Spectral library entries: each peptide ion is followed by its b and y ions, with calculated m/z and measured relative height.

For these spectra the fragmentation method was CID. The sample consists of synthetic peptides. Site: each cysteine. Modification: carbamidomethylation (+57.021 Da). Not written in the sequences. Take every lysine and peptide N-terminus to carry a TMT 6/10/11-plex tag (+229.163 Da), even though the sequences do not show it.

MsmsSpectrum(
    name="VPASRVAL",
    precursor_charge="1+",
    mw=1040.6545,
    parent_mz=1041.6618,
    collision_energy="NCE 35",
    mz=[302.207,329.239,426.291,458.309,497.328,545.341,584.361,616.378,713.430,740.462,839.530,910.567],
    int=[1,31,6,5,18,5,12,2,96,100,44,84],
    assignment=["y3+","b1+","b2+","y4+","b3+","y5+","b4+","y6+","y7+","b5+","b6+","b7+"]
)

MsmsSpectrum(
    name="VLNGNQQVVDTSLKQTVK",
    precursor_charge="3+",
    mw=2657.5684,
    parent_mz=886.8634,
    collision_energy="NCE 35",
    mz=[329.239,376.276,442.323,475.344,531.358,556.366,576.392,587.900,613.387,631.416,681.940,704.450,727.430,739.453,788.987,838.522,855.489,902.551,966.580,978.070,983.547,1023.602,1042.099,1052.112,1061.708,1082.616,1092.623,1109.134,1142.157,1165.676,1174.792,1181.684,1261.824,1296.711,1362.872,1397.759,1477.899,1484.791,1576.967,1597.875,1676.036],
    int=[14,25,14,9,9,12,11,7,5,10,100,16,10,13,12,10,35,4,7,27,15,5,15,17,13,14,14,24,21,36,7,9,6,36,7,4,7,1,5,2,1],
    assignment=["b1+","y1+","b2+","y2+","y5++","b3+","y3+","y6++","b4+","y7++","y8++","y4+","b5+","y9++","y10++","y11++","b6+","y12++","y13++","b14++","b7+","y14++","b15++","y15++","y5+","b8+","b16++","y16++","b17++","y17++","y6+","b9+","y7+","b10+","y8+","b11+","y9+","b12+","y10+","b13+","y11+"]
)

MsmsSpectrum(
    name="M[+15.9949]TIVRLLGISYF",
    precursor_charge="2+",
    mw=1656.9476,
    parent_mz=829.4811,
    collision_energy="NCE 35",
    mz=[329.150,377.206,416.182,478.253,480.299,534.316,536.841,565.352,586.287,591.337,621.894,641.382,665.410,690.406,699.371,746.942,812.455,846.507,959.591,968.556,1067.625,1072.675,1129.696,1180.709,1242.781,1281.757,1329.812],
    int=[6,7,4,2,3,2,10,13,5,8,54,7,42,9,8,100,13,3,4,10,11,17,5,15,18,13,4],
    assignment=["y2+","b1+","y3+","b2+","b6++","y9++","b7++","b8++","y5+","b3+","b9++","y11++","b10++","b4+","y6+","b11++","y7+","b5+","b6+","y8+","y9+","b7+","b8+","y10+","b9+","y11+","b10+"]
)

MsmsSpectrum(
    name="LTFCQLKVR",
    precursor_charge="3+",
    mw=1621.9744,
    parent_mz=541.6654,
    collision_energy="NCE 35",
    mz=[175.119,274.187,316.226,343.254,372.768,436.798,444.302,516.813,590.347,591.370,631.445,640.871,675.404,724.939,744.529,751.401,879.460,992.544,1032.619],
    int=[12,4,2,12,4,4,17,8,13,25,6,56,100,52,4,12,12,4,2],
    assignment=["y1+","y2+","y3++","b1+","y4++","y5++","b2+","y6++","y7++","b3+","y3+","y8++","b7++","b8++","y4+","b4+","b5+","b6+","y6+"]
)